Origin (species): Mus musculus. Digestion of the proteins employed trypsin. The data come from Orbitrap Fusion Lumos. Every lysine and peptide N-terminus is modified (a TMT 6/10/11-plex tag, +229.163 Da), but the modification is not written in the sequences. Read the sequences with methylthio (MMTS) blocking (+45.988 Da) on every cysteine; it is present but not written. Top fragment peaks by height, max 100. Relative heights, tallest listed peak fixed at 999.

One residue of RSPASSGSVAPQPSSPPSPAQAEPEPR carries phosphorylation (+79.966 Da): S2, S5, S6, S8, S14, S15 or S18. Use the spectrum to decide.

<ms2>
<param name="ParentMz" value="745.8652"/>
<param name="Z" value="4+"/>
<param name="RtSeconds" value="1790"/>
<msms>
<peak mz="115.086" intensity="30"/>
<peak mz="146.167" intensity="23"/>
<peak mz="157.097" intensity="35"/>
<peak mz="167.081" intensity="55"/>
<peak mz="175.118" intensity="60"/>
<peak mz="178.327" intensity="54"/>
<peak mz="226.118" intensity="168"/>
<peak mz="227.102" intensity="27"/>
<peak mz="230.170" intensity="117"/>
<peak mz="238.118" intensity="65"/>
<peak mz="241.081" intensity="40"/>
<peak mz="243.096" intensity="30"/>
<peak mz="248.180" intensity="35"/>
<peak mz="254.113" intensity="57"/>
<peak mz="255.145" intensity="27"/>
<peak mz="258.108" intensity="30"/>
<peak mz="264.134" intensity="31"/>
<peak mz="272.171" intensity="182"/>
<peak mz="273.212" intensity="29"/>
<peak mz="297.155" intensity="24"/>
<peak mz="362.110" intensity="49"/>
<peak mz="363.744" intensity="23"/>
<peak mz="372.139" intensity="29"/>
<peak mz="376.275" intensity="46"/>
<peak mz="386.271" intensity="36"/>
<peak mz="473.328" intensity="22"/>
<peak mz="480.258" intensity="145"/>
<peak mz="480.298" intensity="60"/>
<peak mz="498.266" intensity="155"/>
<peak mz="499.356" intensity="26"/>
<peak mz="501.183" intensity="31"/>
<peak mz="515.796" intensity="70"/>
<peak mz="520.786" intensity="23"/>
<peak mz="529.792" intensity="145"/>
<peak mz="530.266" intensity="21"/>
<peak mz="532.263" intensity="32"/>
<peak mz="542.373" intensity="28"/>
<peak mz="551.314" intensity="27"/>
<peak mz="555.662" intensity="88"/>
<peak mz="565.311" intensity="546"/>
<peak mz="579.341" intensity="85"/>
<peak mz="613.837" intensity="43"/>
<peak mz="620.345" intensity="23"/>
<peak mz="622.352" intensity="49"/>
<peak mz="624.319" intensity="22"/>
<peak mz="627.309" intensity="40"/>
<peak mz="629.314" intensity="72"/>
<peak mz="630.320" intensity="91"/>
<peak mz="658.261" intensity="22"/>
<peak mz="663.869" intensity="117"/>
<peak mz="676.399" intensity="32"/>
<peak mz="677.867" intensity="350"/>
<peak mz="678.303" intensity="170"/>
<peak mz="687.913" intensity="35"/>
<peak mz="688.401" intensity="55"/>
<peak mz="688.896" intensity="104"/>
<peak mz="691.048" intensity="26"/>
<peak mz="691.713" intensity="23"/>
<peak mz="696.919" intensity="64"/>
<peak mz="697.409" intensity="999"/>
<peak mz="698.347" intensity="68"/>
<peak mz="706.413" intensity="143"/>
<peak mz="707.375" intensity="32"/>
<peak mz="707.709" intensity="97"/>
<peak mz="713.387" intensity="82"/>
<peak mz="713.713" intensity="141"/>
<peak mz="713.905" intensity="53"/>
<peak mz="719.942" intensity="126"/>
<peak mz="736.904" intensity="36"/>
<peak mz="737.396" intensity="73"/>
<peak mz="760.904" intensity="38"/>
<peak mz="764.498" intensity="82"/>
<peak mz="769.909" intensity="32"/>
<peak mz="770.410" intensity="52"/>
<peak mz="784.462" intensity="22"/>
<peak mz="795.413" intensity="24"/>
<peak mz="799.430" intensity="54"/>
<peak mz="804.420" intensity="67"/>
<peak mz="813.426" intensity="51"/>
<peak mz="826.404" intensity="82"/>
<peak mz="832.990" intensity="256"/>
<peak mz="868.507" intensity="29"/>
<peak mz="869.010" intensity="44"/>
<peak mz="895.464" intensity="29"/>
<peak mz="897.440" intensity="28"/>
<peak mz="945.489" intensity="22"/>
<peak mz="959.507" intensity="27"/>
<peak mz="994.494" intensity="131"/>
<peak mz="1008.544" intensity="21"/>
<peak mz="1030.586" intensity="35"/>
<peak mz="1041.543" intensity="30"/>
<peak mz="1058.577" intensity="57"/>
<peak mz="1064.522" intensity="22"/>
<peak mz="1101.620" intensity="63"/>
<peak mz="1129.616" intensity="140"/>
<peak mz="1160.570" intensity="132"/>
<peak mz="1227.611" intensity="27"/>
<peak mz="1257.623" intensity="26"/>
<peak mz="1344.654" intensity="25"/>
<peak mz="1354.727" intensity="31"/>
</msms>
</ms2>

When tested against y12(2+) at 678.303 and b15(2+) at 813.426, the placement at S18 holds and the placement at S15 does not. The signal assigned to y12(2+) at 678.303, b14(2+) at 769.909 and b15(2+) at 813.426 is compatible with S18 and not with S14. The signal assigned to b10(2+) at 565.311, b12(2+) at 677.867 and y12(2+) at 678.303 is compatible with S18 and not with S8. S18 is the site: RSPASSGSVAPQPSSPPS(+79.97)PAQAEPEPR.

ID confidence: near certain
Identified fragments: 175.12 = y1; 230.17 = intact tag; 255.15 = y2-NH3; 272.17 = y2; 297.16 = APQ internal; 362.11 = PPS(+79.97) internal; 386.27 = b1; 480.26 = b8(2+); 498.27 = y4; 520.79 = b9-H2O(2+); 529.79 = b9(2+); 532.26 = y10-H3PO4(2+); 565.31 = b10(2+); 613.84 = b11(2+); 627.31 = y5; 629.31 = y12-H3PO4(2+); 658.26 = PPS(+79.97)PAQ internal; 677.87 = b12(2+); 678.30 = y12(2+); 698.35 = y6; 760.90 = b14-H2O(2+); 769.91 = b14(2+); 770.41 = b14(2+)+i; 804.42 = b15-H2O(2+); 813.43 = b15(2+); 826.40 = y7; 897.44 = y8; 959.51 = b8; 994.49 = y9; 1030.59 = a9; 1041.54 = b9-NH3; 1058.58 = b9; 1101.62 = a10; 1129.62 = b10; 1160.57 = y11-H3PO4; 1257.62 = y12-H3PO4; 1344.65 = y13-H3PO4; 1354.73 = b12